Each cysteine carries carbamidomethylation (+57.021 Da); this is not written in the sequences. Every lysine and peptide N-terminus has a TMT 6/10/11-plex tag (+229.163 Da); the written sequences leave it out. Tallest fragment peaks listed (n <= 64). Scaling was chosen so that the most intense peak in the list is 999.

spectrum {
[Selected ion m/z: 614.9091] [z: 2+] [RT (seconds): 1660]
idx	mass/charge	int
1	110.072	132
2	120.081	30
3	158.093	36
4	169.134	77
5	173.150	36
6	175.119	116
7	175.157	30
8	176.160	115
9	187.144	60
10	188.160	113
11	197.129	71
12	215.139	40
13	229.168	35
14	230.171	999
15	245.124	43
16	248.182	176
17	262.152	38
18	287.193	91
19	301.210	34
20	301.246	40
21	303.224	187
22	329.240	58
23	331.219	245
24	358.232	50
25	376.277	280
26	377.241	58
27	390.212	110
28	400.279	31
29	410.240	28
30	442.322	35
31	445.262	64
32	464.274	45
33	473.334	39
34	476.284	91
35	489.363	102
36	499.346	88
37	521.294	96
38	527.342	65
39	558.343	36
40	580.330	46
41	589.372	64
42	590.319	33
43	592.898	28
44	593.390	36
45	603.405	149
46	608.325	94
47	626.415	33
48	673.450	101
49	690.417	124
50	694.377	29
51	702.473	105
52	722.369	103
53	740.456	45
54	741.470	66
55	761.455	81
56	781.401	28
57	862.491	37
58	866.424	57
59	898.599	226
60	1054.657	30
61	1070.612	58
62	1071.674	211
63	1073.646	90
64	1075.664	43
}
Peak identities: 376.277 = y1 +K, 489.363 = y2 +L, 603.405 = y3 +N, 702.473 = y4 +V, 898.599 = y6 +PV, 331.219 = b1 +T, 527.342 = b3 +PV, 626.415 = b4 +V, 740.456 = b5 +N, 303.224 = a1, 400.279 = a2, 499.346 = a3, 410.240 = int PVVN, 230.171 = whole tag
Top hit: TPVVNLK
Probability: 98%
Calculated mass: 1227.7957 Da
Precursor error: +6.5 ppm
Cleavages seen: 5 of 6
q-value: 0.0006
Protein match: Nebulin (NEB, P20929)
Location: 5608-5614
Protein's organism: Homo sapiens
Residues the ladder does not order: P2-V3

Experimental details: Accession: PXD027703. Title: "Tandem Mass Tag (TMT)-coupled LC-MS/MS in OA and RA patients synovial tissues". Sample species: Homo sapiens. Experimental condition: run type: fraction series; material: synovial tissue; mixed groups: rheumatoid arthritis pools and osteoarthritis pools; extract: high pH reversed-phase peptide fraction. The peptides come from proteins digested with trypsin. The instrument in this experiment was Q Exactive; ions were fragmented by HCD.